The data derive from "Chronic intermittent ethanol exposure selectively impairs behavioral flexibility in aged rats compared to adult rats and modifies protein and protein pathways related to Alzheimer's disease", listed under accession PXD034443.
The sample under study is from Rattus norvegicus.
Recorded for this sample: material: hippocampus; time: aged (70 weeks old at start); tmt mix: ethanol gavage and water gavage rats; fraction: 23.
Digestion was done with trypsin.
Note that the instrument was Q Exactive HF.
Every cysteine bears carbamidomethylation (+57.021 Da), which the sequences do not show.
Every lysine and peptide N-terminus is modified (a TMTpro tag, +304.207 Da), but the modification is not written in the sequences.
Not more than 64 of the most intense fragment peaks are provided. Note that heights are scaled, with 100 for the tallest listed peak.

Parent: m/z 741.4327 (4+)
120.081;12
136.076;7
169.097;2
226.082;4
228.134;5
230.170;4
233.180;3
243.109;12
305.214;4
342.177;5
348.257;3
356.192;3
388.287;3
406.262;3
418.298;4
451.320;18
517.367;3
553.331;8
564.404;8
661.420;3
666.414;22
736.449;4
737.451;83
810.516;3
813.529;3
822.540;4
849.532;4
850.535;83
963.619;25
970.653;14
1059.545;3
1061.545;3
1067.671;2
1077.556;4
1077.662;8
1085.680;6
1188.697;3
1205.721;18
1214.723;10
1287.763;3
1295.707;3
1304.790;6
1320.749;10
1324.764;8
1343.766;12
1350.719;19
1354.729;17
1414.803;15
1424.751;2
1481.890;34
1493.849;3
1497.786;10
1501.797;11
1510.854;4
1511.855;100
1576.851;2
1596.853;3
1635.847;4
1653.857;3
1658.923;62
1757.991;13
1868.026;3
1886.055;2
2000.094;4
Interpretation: TFLALINQVFPAEEDSKK, firm
Mods: only the fixed ones
Molecular formula: C118[13C]21H223N25[15N]6O38
Precursor mass error: +0.7 ppm
Cleavages seen: 16 of 17
Source protein: Unconventional myosin-VI (Myo6, A0A8I6ACM8)
Residues the ladder does not order: S16-K17
Peak annotations: y8 at 1511.855, b5 at 850.535, b4 at 737.451, y9 at 1658.923, b6 at 963.619, b3 at 666.414, b8 at 1205.721, y1 at 451.320, y7 at 1414.803, y3 at 970.653, y10 at 1757.991, immonium F at 120.081, NQ internal at 243.109, y6 at 1343.766, y5 at 1214.723, b7 at 1077.662, b2 at 553.331, b9 at 1304.790, y4 at 1085.680, NQV internal at 342.177, IN internal at 228.134, cleaved tag at 305.214, y12 at 2000.094, a5 at 822.540, y8-H2O at 1493.849, INQ internal at 356.192, y11-H2O at 1868.026, b1 at 406.262, b8-NH3 at 1188.697, b9-NH3 at 1287.763, PA internal at 169.097, y11 at 1886.055, y4-H2O at 1067.671